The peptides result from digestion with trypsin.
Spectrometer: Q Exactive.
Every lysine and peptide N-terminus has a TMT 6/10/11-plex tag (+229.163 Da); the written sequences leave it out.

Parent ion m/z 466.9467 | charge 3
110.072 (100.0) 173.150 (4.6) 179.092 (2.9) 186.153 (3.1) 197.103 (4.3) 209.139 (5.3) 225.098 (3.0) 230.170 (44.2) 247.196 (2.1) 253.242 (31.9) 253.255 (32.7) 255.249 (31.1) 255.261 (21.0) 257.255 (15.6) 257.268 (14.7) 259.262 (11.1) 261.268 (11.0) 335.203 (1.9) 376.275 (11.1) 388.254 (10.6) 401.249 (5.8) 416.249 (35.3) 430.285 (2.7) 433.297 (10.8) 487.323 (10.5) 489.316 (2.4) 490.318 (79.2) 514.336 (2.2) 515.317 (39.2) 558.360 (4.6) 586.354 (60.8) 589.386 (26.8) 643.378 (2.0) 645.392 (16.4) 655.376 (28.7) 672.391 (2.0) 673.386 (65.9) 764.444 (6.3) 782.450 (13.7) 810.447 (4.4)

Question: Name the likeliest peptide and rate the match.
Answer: WVASHVGGK
Confidence in the match: 99%

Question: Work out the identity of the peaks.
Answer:
110.072 imm(H)
197.103 internal-SH-CO
225.098 internal-SH
230.170 tag ion
376.275 y1
388.254 a1
416.249 b1
433.297 y2
487.323 a2
490.318 y3
515.317 b2
558.360 a3
586.354 b3
589.386 y4
645.392 a4
655.376 b4-H2O
673.386 b4
782.450 a5
810.447 b5

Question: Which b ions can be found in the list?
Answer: b1, b2, b3, b4 and b5.

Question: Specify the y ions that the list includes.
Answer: y1, y2, y3 and y4.

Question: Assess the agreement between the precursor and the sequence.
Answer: The mass error is -0.2 ppm, as the calculated m/z is 466.9468.

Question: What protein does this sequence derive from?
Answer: Alpha/beta hydrolase fold-3 domain-containing protein (KIW84_073174, A0A9D4ZYL0, Pisum sativum), residues 181 to 189 (shared; other genes: 1).